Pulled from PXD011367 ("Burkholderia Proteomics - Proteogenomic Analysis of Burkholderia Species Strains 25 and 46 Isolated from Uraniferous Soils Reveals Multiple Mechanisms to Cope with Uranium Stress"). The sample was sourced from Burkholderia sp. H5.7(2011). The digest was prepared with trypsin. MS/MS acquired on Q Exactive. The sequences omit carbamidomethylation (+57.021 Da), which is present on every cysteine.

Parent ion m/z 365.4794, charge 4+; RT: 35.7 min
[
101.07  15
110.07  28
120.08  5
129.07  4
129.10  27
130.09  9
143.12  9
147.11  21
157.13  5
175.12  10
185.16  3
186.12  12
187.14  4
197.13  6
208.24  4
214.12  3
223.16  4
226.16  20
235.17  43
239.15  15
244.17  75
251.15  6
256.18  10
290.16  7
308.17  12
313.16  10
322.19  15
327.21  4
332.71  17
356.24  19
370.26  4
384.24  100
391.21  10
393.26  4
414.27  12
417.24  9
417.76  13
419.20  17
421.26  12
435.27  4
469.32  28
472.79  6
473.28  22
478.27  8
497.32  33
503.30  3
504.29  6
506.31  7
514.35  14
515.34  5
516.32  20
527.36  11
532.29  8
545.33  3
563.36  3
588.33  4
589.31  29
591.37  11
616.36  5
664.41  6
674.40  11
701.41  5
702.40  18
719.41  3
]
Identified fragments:
y1 +K: 147.11
y2 +P: 244.17
y4 +GI: 414.27
y5 +I: 527.36
y6 +H: 664.41
y6 2+: 332.71
y8 2+ +GL: 417.76
b2 +VR: 256.18
b3 +A: 327.21
b4 +G: 384.24
b5 +L: 497.32
y1-H2O: 129.10
y1-NH3: 130.09
y2-H2O: 226.16
y9-NH3 2+: 473.28
b2-NH3: 239.15
b2-NH3 2+: 120.08
a4: 356.24
a5: 469.32
internal-AG: 129.07
internal-LH-CO: 223.16
internal-LH: 251.15
internal-GLH: 308.17
internal-GLHI: 421.26
imm(Q): 101.07
imm(H): 110.07
Likeliest peptide: VRAGLQGLHIGIPK
Confidence: firm
PTMs: none
Formula: C66H115N21O16
Precursor mass error: +3.7 ppm
Bond coverage: 10 of 13
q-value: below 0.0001
Observed mass: 1457.888 Da